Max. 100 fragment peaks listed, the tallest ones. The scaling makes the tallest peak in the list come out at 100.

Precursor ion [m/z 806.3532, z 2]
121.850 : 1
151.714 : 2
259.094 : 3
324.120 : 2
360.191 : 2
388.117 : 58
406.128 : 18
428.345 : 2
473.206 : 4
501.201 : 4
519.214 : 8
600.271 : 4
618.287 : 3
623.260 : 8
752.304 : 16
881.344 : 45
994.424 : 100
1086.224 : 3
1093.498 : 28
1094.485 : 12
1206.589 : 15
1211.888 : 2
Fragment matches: y5 623.260; y6 752.304; y7 881.344; y8 994.424; y9 1093.498; y10 1206.589; b2 259.094; b3 406.128; b4 519.214; b5 618.287; b3-H2O 388.117; b4-H2O 501.201; b5-H2O 600.271
Proposed peptides:
1. EEM(+15.99)LVIEEC(+57.02)SNSR - 99%
PTMs: oxidation on M3 and carbamidomethylation on C9
Monoisotopic mass: 1610.6916 Da
Intensity explained: 91%
Cleavages seen: 7 of 12
Order not fixed by the main ion series: C9-R13

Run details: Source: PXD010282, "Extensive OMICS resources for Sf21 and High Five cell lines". Organisms in this study: Spodoptera frugiperda and Trichoplusia ni. Conditions of this sample: strain: High Five; material: cells; extract: tryptic peptides, high pH reversed-phase prefractionated; method: MaxQuant Andromeda peak list, HCD FTMS. Protease for the digest: trypsin. These are deconvoluted peaks, so an ion of higher charge, the precursor included, can appear at its 1+ m/z.